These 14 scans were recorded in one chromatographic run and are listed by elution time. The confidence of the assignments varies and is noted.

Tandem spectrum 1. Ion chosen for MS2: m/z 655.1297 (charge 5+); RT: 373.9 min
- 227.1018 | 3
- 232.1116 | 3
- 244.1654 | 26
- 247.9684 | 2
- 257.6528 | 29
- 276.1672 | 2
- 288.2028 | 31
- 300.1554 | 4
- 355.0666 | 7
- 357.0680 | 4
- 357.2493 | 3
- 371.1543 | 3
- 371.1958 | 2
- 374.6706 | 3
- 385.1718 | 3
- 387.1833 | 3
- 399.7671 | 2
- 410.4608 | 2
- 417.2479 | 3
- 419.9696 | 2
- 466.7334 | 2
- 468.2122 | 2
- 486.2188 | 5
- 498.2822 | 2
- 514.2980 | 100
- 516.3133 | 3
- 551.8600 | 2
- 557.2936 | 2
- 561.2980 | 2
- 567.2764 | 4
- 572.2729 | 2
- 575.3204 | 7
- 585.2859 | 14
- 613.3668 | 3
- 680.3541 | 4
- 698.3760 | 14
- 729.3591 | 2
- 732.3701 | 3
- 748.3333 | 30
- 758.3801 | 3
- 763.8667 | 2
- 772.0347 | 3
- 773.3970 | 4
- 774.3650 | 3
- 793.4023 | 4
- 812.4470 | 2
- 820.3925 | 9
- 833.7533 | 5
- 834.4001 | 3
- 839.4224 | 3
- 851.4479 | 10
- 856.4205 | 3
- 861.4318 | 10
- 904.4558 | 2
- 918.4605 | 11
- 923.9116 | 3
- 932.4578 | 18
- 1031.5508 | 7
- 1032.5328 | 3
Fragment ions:
288.2028,y2+
417.2479,y3+
514.2980,y4+
257.6528,y4++
613.3668,y5+
773.3970,y6+
572.2729,y10++
834.4001,y15++
820.3925,y21+++
300.1554,b3+
371.1958,b4+
486.2188,b5+
585.2859,b6+
698.3760,b7+
468.2122,b5-H2O+
567.2764,b6-H2O+
680.3541,b7-H2O+
793.4023,b14-NH3++
557.2936,a6+
227.1018,internal PE
371.1543,internal PSGE
385.1718,internal PTAD
Peptide candidates:
1) TPTADVLIFDYTKHPSKPDPSGEC(cam)VPEIR as its M+2 isotope [0.90]
From protein: Retinoblastoma-binding protein 4 (TRIADDRAFT_60968, B3S9N2); Residues: 146-174

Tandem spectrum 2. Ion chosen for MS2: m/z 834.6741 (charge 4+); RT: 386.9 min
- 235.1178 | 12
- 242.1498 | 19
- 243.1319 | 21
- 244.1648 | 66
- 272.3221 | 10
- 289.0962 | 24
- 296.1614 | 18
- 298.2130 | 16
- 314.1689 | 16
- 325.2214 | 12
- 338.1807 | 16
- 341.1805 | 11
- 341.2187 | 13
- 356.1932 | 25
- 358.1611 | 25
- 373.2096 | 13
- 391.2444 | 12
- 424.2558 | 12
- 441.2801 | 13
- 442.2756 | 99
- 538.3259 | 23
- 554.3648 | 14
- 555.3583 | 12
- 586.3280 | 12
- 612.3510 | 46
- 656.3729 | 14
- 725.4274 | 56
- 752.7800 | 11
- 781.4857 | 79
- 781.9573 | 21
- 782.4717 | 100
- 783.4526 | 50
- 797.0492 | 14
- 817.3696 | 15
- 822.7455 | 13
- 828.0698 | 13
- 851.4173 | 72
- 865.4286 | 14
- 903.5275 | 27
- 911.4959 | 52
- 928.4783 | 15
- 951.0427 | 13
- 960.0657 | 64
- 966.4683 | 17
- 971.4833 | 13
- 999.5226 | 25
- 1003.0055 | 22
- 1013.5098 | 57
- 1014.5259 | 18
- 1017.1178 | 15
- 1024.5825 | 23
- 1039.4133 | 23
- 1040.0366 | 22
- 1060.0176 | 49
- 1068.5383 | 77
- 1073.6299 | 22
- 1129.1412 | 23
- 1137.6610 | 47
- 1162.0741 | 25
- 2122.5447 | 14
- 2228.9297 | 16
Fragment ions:
442.2756,y4+
555.3583,y5+
783.4526,y7+
911.4959,y8+
1024.5825,y9+
1137.6610,y10+
1040.0366,y18++
1068.5383,y19++
612.3510,b7+
725.4274,b8+
1013.5098,b10+
817.3696,b15++
851.4173,b23+++
538.3259,y5-NH3+
1060.0176,y19-NH3++
242.1498,internal LQ
289.0962,internal C(cam)Q
356.1932,internal LQN
Peptide candidates:
1) KAGANVAIC(cam)QWGFDDEANHLLLQNNLPAVR as its M+1 isotope [0.90]
From protein: T-complex protein 1 subunit epsilon (TRIADDRAFT_37252, B3RQ14); Residues: 295-324

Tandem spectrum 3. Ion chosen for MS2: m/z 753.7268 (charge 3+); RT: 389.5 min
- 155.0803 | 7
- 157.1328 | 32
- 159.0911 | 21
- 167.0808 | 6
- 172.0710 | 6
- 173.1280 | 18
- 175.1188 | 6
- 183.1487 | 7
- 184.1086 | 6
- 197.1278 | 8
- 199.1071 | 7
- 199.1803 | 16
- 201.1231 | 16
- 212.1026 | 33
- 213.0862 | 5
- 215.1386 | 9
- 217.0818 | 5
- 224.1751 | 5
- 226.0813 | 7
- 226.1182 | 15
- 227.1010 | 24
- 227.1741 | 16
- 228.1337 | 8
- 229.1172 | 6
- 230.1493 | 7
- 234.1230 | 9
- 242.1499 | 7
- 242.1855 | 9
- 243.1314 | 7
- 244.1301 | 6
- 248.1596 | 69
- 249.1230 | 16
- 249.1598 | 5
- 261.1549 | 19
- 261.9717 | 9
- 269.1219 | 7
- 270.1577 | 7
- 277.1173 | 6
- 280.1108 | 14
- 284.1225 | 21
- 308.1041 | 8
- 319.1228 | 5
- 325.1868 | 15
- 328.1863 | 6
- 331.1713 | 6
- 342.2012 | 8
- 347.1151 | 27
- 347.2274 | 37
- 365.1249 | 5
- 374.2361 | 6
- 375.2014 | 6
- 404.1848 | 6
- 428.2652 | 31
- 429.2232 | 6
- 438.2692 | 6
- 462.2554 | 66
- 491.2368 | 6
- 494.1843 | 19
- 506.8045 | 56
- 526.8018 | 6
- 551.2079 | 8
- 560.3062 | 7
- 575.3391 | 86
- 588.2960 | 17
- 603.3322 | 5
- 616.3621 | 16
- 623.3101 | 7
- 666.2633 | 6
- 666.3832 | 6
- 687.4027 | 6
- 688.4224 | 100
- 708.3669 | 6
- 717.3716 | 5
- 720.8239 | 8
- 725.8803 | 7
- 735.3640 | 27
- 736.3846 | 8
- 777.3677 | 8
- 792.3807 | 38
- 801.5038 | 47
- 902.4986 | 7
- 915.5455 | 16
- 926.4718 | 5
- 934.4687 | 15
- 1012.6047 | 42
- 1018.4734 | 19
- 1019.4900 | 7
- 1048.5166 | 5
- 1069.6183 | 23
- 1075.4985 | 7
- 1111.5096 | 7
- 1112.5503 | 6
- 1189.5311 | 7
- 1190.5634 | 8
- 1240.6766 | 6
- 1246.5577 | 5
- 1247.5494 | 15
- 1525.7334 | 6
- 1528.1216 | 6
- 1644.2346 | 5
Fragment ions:
248.1596,y2+
347.2274,y3+
462.2554,y4+
575.3391,y5+
688.4224,y6+
801.5038,y7+
915.5455,y8+
1012.6047,y9+
506.8045,y9++
1069.6183,y10+
1240.6766,y12+
242.1855,b2+
428.2652,b3+
588.2960,b4+
735.3640,b5+
792.3807,b6+
1018.4734,b8+
1075.4985,b9+
1189.5311,b10+
1246.5577,b11+
230.1493,y2-H2O+
526.8018,y10-NH3++
224.1751,b2-H2O+
720.8239,b13-NH3++
777.3677,b14-NH3++
155.0803,internal GP
172.0710,internal GN
173.1280,internal VT-CO
184.1086,internal PN-CO
199.1071,internal PE-CO
199.1803,internal LL-CO
201.1231,internal VT
212.1026,internal PN
227.1010,internal PE
227.1741,internal LL
228.1337,internal NL
229.1172,internal ID
269.1219,internal NGP
280.1108,internal C(cam)F-CO
284.1225,internal GPE
308.1041,internal C(cam)F
319.1228,internal WC(cam)-CO
325.1868,internal PNL
328.1863,internal IDV
342.2012,internal LID
347.1151,internal WC(cam)
365.1249,internal C(cam)FG
438.2692,internal PNLL
494.1843,internal WC(cam)F
551.2079,internal WC(cam)FG
666.3832,internal PNLLID
159.0911,immonium W
Peptide candidates:
1) KIWC(cam)FGPEGNGPNLLIDVTK as its M+1 isotope [0.99]
From protein: Tr-type G domain-containing protein (TRIADDRAFT_37398, B3RSP1); Residues: 618-637

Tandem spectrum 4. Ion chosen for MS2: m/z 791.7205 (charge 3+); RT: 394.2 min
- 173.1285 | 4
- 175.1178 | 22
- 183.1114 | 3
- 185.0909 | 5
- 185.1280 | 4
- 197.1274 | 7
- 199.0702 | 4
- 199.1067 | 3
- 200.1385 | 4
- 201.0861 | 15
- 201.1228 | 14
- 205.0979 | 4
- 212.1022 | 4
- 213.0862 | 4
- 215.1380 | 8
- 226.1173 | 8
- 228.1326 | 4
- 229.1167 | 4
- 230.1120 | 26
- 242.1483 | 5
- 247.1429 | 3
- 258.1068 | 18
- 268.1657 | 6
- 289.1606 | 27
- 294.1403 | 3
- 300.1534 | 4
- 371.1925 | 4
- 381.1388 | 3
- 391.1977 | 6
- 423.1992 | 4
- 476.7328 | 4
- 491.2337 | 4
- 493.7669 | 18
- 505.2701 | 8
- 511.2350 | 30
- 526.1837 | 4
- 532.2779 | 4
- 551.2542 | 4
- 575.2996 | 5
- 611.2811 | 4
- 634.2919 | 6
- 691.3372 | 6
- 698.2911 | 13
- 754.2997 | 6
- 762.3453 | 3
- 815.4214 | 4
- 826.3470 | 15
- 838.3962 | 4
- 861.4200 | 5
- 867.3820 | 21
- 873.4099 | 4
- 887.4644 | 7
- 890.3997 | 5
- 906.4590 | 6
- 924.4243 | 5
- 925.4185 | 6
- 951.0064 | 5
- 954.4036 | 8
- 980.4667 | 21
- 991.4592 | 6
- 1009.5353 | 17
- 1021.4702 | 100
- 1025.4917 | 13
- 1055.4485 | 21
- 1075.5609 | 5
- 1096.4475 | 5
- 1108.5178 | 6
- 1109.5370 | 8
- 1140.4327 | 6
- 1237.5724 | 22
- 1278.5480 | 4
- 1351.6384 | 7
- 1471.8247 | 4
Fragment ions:
175.1178,y1+
289.1606,y2+
551.2542,y4+
698.2911,y5+
826.3470,y6+
954.4036,y7+
1055.4485,y8+
230.1120,b2+
691.3372,b6+
634.2919,y5-CH4SO+
762.3453,y6-CH4SO+
991.4592,y8-CH4SO+
212.1022,b2-H2O+
213.0862,b2-NH3+
887.4644,b8-H2O+
300.1534,internal VAE
391.1977,internal NYL
Peptide candidates:
1) TQNYLALTVAELTQQM(ox)FDNR as its M+1 isotope [0.98]
From protein: Tubulin beta chain (TRIADDRAFT_22309, B3RS67); Residues: 281-300

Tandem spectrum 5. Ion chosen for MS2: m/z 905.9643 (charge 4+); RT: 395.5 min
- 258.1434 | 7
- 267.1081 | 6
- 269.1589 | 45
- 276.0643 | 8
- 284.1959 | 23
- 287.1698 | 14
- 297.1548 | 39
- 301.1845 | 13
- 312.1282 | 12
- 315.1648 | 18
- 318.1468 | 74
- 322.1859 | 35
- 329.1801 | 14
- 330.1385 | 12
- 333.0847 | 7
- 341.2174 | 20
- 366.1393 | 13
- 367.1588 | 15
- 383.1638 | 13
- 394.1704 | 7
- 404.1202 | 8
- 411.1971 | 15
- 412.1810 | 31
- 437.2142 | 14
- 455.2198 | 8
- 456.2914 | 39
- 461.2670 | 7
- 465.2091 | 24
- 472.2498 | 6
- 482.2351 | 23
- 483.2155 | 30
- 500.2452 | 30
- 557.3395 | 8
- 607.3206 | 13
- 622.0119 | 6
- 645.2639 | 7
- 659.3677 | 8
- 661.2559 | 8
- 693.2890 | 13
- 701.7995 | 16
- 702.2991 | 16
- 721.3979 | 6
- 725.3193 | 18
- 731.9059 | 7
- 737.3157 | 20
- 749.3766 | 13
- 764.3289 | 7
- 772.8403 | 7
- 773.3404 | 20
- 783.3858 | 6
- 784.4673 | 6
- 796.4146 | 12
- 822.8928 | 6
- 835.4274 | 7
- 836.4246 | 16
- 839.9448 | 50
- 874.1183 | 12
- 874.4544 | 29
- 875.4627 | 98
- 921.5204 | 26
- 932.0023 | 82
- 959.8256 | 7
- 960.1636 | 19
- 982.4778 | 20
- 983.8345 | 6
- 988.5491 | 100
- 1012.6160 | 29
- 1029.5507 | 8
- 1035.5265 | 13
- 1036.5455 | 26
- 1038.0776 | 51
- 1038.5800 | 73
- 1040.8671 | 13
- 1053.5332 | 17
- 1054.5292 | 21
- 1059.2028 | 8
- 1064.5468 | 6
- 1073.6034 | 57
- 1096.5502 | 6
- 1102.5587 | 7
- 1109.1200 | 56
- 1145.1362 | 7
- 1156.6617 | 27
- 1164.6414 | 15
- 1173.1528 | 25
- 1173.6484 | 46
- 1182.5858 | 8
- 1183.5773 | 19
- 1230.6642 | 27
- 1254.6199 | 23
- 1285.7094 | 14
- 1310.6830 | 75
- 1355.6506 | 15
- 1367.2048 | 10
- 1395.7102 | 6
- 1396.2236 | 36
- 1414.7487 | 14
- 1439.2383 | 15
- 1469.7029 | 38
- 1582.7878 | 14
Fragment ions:
456.2914,y4+
557.3395,y5+
784.4673,y7+
921.5204,y8+
461.2670,y8++
1036.5455,y9+
1164.6414,y10+
731.9059,y13++
839.9448,y15++
875.4627,y16++
932.0023,y17++
988.5491,y18++
659.3677,y18+++
1038.0776,y19++
1073.6034,y20++
1109.1200,y21++
1173.1528,y23++
1230.6642,y24++
1310.6830,y25++
874.1183,y25+++
1367.2048,y26++
1395.7102,y27++
1439.2383,y28++
959.8256,y28+++
315.1648,b4+
500.2452,b6+
1029.5507,y19-NH3++
297.1548,b4-H2O+
411.1971,b5-H2O+
412.1810,b5-NH3+
482.2351,b6-H2O+
483.2155,b6-NH3+
725.3193,b9-NH3+
287.1698,a4+
472.2498,a6+
258.1434,internal GTV
276.0643,internal C(cam)D
284.1959,internal AVI
329.1801,internal NLT
330.1385,internal GNAS
333.0847,internal C(cam)DG
404.1202,internal C(cam)DGA
874.4544,y25+++ isotope
960.1636,y28+++ isotope
1038.5800,y19++ isotope
1173.6484,y23++ isotope
1396.2236,y27++ isotope
Peptide candidates:
1) GGTVNAGNASGIC(cam)DGAAAVILASEQAVKDHNLTPLAR as its M+2 isotope [0.99]
From protein: 3-ketoacyl-CoA thiolase, mitochondrial (TRIADDRAFT_19473, B3RLS6); Residues: 241-277

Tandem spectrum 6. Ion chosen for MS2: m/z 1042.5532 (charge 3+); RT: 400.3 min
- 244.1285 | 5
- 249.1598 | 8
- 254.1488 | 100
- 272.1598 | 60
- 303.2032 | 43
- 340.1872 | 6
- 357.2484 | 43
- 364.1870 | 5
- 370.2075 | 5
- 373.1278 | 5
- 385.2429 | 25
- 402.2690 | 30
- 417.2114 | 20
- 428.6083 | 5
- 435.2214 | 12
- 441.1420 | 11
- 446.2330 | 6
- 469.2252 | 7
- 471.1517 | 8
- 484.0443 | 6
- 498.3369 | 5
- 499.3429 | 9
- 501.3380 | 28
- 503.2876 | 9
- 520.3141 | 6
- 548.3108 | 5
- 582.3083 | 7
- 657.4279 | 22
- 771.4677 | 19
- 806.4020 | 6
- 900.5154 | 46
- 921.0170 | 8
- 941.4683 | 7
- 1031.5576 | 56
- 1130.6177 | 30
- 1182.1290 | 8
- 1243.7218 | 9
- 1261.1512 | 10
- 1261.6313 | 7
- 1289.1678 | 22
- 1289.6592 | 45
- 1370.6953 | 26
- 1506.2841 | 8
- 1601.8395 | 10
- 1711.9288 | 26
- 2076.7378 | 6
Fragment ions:
303.2032,y3+
402.2690,y4+
501.3380,y5+
657.4279,y7+
771.4677,y8+
900.5154,y9+
1031.5576,y10+
1130.6177,y11+
1243.7218,y12+
1711.9288,y16+
1289.1678,y24++
1370.6953,y25++
1506.2841,y28++
272.1598,b3+
385.2429,b4+
548.3108,b5+
941.4683,b17++
254.1488,b3-H2O+
357.2484,a4+
520.3141,a5+
244.1285,internal DK
340.1872,internal PIE
370.2075,internal NGVV
435.2214,internal SAIY
469.2252,internal PIEE
1289.6592,y24++ isotope
Peptide candidates:
1) LSAIYGGTYMLDKPIEELVMENGVVVGVK as its M+1 isotope [0.99]
From protein: Rab GDP dissociation inhibitor (TRIADDRAFT_35792, B3RUT3); Residues: 240-268

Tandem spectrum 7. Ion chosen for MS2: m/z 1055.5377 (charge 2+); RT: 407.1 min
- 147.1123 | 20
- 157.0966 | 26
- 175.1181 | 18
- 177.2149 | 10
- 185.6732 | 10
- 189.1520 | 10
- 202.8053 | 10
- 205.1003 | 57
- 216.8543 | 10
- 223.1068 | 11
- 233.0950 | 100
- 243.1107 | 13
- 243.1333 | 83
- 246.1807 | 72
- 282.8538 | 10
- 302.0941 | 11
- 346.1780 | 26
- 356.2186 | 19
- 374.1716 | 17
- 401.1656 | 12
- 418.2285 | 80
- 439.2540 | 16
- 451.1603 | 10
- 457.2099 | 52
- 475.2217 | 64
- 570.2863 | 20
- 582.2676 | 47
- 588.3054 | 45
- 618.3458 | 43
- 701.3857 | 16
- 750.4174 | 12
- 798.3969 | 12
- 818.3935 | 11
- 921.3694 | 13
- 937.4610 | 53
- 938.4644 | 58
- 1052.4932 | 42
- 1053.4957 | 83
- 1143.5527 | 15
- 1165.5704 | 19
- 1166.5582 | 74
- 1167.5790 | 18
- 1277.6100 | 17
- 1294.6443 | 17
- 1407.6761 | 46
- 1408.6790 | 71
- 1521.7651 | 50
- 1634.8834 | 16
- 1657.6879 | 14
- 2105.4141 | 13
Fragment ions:
147.1123,y1+
246.1807,y2+
418.2285,y4+
618.3458,y6+
937.4610,y9+
1052.4932,y10+
1165.5704,y11+
1407.6761,y13+
233.0950,b2+
346.1780,b3+
475.2217,b4+
588.3054,b5+
701.3857,b6+
457.2099,b4-H2O+
205.1003,a2+
243.1107,internal NQ
243.1333,internal LE
356.2186,internal LEL
374.1716,internal MLE
938.4644,y9+ isotope
1053.4957,y10+ isotope
1408.6790,y13+ isotope
Peptide candidates:
1) TMLELLNQLDGFDSIGDVK as its M+2 isotope [0.98]
From protein: 26S proteasome regulatory chain 4 (TRIADDRAFT_36673, B3SAJ1); Residues: 281-299

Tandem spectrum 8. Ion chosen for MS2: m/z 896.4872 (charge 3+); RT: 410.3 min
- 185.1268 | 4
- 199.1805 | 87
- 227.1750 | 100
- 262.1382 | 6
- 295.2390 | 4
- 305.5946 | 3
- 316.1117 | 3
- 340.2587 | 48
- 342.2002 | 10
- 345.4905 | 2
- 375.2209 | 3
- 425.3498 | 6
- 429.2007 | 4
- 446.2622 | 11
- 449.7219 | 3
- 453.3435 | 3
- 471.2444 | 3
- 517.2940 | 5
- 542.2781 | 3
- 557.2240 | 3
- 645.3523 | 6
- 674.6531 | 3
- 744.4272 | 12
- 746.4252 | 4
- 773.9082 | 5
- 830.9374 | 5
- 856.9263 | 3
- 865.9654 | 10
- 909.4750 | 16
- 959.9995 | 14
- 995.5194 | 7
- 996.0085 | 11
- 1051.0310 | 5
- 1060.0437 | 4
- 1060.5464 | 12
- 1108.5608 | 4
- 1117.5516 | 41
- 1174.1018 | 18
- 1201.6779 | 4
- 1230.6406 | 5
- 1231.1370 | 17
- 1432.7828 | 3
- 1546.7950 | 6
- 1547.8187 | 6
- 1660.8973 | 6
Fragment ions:
262.1382,y2+
375.2209,y3+
446.2622,y4+
517.2940,y5+
645.3523,y6+
744.4272,y7+
1201.6779,y11+
1546.7950,y14+
773.9082,y14++
865.9654,y16++
909.4750,y17++
959.9995,y18++
995.5194,y19++
1060.0437,y20++
1117.5516,y21++
1174.1018,y22++
1230.6406,y23++
227.1750,b2+
340.2587,b3+
453.3435,b4+
1051.0310,y20-H2O++
1108.5608,y21-H2O++
199.1805,a2+
425.3498,a4+
185.1268,internal AL
316.1117,internal DEA
342.2002,internal LLD
429.2007,internal LDEA
471.2444,internal LLDE
1060.5464,y20++ isotope
1231.1370,y23++ isotope
Peptide candidates:
1) ILLLDEATSALDTESEKIVQAALDK as its M+1 isotope [0.99]

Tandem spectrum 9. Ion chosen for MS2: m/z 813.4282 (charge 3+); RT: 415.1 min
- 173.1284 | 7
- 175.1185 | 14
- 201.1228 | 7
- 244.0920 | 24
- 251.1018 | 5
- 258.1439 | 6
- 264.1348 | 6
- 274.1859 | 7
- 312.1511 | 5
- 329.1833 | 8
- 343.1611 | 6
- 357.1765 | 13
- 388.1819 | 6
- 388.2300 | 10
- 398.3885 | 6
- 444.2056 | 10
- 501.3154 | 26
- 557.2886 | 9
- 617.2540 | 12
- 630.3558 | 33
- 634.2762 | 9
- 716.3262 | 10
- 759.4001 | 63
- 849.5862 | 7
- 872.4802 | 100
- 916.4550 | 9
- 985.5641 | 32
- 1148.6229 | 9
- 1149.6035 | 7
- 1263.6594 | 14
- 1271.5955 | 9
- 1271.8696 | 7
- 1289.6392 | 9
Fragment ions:
175.1185,y1+
274.1859,y2+
388.2300,y3+
501.3154,y4+
630.3558,y5+
759.4001,y6+
872.4802,y7+
985.5641,y8+
1148.6229,y9+
1263.6594,y10+
634.2762,b5+
1289.6392,b11+
388.1819,b3-NH3+
617.2540,b5-NH3+
716.3262,b6-NH3+
916.4550,b8-NH3+
264.1348,a2+
173.1284,internal LS-CO
201.1228,internal LS
244.0920,internal QD
329.1833,internal SLQ
343.1611,internal LND
357.1765,internal LQD
444.2056,internal SLQD
Peptide candidates:
1) QYLNDVLSLQDYILEELNVR as its M+1 isotope [0.99]
From protein: isoleucine--tRNA ligase (TRIADDRAFT_25814, B3RWY6); Residues: 858-877

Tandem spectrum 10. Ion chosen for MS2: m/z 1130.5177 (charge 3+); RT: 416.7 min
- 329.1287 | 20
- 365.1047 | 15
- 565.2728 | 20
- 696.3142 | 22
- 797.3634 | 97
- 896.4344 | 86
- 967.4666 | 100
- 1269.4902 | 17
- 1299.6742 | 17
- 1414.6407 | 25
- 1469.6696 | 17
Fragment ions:
565.2728,y4+
696.3142,y5+
797.3634,y6+
896.4344,y7+
967.4666,y8+
1414.6407,b12-H2O+
Peptide candidates:
1) EKMDLIDLEDETIDAEVM(ox)DSLAVTMENFR as its M+1 isotope [0.55]
2) something else [0.45]

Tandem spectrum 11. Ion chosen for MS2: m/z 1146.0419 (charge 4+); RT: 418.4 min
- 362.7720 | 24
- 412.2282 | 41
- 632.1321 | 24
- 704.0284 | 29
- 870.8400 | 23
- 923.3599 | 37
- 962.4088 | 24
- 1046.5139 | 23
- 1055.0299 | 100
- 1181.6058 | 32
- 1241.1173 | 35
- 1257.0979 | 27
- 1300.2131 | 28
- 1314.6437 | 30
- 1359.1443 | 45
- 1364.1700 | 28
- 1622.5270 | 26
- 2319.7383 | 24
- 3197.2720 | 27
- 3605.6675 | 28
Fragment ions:
412.2282,y3+
1181.6058,y11+
1055.0299,y19++
1241.1173,y23++
1314.6437,y24++
1364.1700,y25++
923.3599,b8+
1046.5139,y19-NH3++
Peptide candidates:
1) GETDDEYIWC(cam)IEQTLVFAN(deam)GEPLNM(ox)ILDDGGDLTNLVHQK as its M+1 isotope [0.55]
2) something else [0.45]

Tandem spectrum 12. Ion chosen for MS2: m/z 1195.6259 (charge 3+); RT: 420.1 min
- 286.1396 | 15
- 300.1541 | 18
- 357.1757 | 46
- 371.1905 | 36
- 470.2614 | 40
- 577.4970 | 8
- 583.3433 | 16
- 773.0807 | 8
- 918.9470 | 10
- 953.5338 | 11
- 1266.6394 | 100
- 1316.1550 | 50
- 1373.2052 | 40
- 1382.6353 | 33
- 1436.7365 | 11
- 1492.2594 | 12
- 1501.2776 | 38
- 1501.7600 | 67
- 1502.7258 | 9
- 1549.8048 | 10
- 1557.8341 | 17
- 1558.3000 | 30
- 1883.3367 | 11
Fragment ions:
1382.6353,y12+
918.9470,y16++
1266.6394,y23++
1316.1550,y24++
1436.7365,y26++
1501.2776,y27++
286.1396,b3+
357.1757,b4+
470.2614,b5+
583.3433,b6+
953.5338,b9+
1492.2594,y27-H2O++
300.1541,internal DAL
371.1905,internal IEQ
Peptide candidates:
1) AVDALIEQLVPLLEAGDIIIDGGNSQYTDTQRR as its M+1 isotope [0.90]
From protein: 6-phosphogluconate dehydrogenase, decarboxylating (TRIADDRAFT_64046, B3S0A8); Residues: 84-116

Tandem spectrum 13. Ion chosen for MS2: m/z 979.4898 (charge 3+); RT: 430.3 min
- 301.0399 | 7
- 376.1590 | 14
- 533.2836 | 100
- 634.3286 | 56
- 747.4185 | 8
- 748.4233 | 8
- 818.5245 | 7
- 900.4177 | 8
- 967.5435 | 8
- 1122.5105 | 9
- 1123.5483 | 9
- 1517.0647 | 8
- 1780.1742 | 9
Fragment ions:
533.2836,y4+
634.3286,y5+
747.4185,y6+
1122.5105,y9+
376.1590,b3+
900.4177,b8-NH3+
748.4233,y6+ isotope
Peptide candidates:
1) NNFVLDDVQLLILDEADEMLTPNFR as its M+2 isotope [0.60]
2) something else [0.40]

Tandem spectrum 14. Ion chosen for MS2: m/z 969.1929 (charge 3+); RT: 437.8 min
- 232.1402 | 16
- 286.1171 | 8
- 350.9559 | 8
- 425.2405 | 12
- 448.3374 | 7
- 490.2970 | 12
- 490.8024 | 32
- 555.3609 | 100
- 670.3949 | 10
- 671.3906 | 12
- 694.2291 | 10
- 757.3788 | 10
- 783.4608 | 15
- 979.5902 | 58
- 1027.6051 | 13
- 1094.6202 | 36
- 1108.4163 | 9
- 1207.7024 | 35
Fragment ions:
232.1402,y2+
555.3609,y5+
670.3949,y6+
783.4608,y7+
979.5902,y9+
490.2970,y9++
1094.6202,y10+
1207.7024,y11+
757.3788,b8+
425.2405,internal IDPV
490.8024,y9++ isotope
Peptide candidates:
1) AVSN(deam)GDIVLIENLDEIIDPVLDPLLGR as its M+2 isotope [0.85]
2) something else [0.15]
From protein: AAA+ ATPase domain-containing protein (TRIADDRAFT_20411, B3RPT9); Residues: 3479-3505

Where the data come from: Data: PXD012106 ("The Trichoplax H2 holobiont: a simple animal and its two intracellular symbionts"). The sample was prepared from Trichoplax sp. H2. FASP digestion of pooled Trichoplax (10 or 30 animals), 0.8-3 ug peptide, nanoLC 75 cm C18 column with 460 min gradient, Q Exactive Plus. Recorded for this sample: material: whole animals. The peptides come from proteins digested with trypsin. These are HCD spectra.